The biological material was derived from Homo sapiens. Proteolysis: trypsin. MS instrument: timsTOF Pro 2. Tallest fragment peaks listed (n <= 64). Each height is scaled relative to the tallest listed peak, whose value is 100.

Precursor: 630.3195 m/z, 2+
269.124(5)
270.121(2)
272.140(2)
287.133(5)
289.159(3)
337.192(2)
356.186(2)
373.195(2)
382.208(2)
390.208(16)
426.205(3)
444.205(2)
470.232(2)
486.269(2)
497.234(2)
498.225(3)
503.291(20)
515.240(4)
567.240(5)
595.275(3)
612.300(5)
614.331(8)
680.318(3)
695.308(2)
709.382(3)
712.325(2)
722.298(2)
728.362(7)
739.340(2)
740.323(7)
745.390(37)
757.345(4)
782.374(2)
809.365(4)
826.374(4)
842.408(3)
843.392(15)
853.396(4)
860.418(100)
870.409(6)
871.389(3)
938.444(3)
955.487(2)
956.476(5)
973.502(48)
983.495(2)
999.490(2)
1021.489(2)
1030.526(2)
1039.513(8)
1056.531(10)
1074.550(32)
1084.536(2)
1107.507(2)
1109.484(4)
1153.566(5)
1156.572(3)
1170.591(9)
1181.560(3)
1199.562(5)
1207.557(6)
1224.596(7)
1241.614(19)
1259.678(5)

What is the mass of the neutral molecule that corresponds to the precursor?
Subtract 1.00728 from the m/z and multiply the result by 2: 1258.624 Da.

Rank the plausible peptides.
ANTLDNQLTNR
Estimated confidence: 99%

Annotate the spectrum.
860.418 y7+ | 973.502 y8+ | 745.390 y6+ | 1074.550 y9+ | 503.291 y4+ | 390.208 y3+ | 843.392 y7-NH3+ | 1056.531 y9-H2O+ | 1170.591 y10-H2O+ | 728.362 y6-NH3+ | 740.323 b7-NH3+ | 956.476 y8-NH3+ | 287.133 b3+ | 269.124 b3-H2O+ | 853.396 b8-NH3+ | 515.240 b5+ | 757.345 b7+ | 289.159 y2+ | 842.408 y7-H2O+ | 382.208 b4-H2O+ | 497.234 b5-H2O+ | 486.269 y4-NH3+ | 373.195 y6++ | 739.340 b7-H2O+ | 444.205 internal NTLD | 955.487 y8-H2O+

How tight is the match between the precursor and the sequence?
Since the calculated m/z is 630.3206, the error works out to -1.7 ppm.